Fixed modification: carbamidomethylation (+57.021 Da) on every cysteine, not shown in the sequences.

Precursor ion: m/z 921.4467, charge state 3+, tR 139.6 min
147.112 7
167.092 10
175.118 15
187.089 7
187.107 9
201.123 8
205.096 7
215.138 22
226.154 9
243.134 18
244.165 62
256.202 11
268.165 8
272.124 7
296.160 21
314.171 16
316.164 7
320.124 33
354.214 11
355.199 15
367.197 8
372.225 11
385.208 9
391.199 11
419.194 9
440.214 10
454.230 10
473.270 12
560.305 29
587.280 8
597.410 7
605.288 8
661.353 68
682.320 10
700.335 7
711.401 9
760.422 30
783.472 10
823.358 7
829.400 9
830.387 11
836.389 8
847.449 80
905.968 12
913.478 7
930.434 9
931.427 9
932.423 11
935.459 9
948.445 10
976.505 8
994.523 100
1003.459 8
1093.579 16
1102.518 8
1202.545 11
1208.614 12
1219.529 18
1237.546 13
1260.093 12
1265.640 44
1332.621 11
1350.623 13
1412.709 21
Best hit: ELAASGNGFTSDSLFGDVFSVTSTQPK
Chance of being right: 0.99
Elemental formula: C121H184N30O44
Intensity explained: 79%
Bonds covered: 19 of 26
Precursor neutral mass: 2761.318 Da
Fragment annotation:
147.11: y1
187.11: internal-SV
201.12: internal-SL
205.10: internal-GF
215.14: a2
226.15: y2-H2O
243.13: b2
244.17: y2
272.12: internal-GDV
296.16: b3-H2O
314.17: b3
320.12: internal-FGD
354.21: y3-H2O
355.20: y3-NH3
367.20: b4-H2O
372.23: y3
385.21: b4
419.19: internal-FGDV
454.23: b5-H2O
473.27: y4
560.31: y5
661.35: y6
682.32: b8-H2O
700.34: b8
760.42: y7
847.45: y8
930.43: b10-H2O
931.43: b10-NH3
932.42: b10-NH3 M+1
948.45: b10
976.51: y9-H2O
994.52: y9
1093.58: y10
1208.61: y11
1219.53: b13-H2O
1237.55: b13
1265.64: y12
1332.62: b14-H2O
1350.62: b14
1412.71: y13

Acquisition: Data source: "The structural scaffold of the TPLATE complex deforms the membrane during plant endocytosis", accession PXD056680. Sample organism: Arabidopsis thaliana. The proteins were cleaved with trypsin.